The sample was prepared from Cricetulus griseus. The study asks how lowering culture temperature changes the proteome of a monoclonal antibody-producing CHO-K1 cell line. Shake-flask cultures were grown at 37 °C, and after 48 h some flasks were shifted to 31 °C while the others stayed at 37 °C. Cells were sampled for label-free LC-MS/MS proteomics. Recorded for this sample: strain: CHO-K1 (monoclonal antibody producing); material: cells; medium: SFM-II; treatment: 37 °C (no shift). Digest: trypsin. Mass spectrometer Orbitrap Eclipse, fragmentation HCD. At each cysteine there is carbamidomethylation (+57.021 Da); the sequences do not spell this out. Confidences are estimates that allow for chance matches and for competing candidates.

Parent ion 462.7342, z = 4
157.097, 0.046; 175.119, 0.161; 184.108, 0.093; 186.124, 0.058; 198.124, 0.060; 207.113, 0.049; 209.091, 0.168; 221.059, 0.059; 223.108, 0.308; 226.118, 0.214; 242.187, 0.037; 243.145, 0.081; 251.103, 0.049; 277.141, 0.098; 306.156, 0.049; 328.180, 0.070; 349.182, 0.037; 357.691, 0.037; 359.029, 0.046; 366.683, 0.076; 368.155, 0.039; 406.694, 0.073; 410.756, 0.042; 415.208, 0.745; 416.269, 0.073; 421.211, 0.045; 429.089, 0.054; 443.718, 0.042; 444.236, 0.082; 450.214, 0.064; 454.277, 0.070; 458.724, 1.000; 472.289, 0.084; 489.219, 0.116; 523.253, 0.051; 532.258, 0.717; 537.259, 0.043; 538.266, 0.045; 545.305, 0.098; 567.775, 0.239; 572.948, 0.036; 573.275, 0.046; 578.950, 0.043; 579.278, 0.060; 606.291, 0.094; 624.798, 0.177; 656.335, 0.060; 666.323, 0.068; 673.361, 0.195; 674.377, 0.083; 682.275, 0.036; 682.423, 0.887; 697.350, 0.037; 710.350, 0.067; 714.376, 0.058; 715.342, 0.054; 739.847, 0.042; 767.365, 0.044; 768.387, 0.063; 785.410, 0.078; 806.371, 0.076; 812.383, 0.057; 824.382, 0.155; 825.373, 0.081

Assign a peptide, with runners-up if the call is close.
LKQTENAFSPSRPGCR [0.99]

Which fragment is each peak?
- 175.119: y1
- 242.187: b2
- 277.141: y7(3+)
- 306.156: y8(3+)
- 349.182: b6-17(2+)
- 357.691: b6(2+)
- 366.683: y6(2+)
- 406.694: y7-17(2+)
- 415.208: y7(2+)
- 450.214: y8-17(2+)
- 458.724: y8(2+)
- 489.219: y4
- 523.253: y9-18(2+)
- 532.258: y9(2+)
- 567.775: y10(2+)
- 578.950: y15(3+)
- 624.798: y11(2+)
- 697.350: b6-17
- 714.376: b6
- 739.847: y13(2+)
- 768.387: b7-17
- 785.410: b7
- 812.383: y7-17

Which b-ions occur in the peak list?
b2, b6 and b7.

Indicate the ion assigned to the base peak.
At m/z 458.724: y8(2+), corresponding to the last 8 residues (SPSRPGCR), charge 2+.

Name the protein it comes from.
Caldesmon isoform X1 (Cald1, A0A9J7EZD5), residues 271 to 286 (shared; other genes: 2).

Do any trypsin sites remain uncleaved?
Missed after K2; count 1.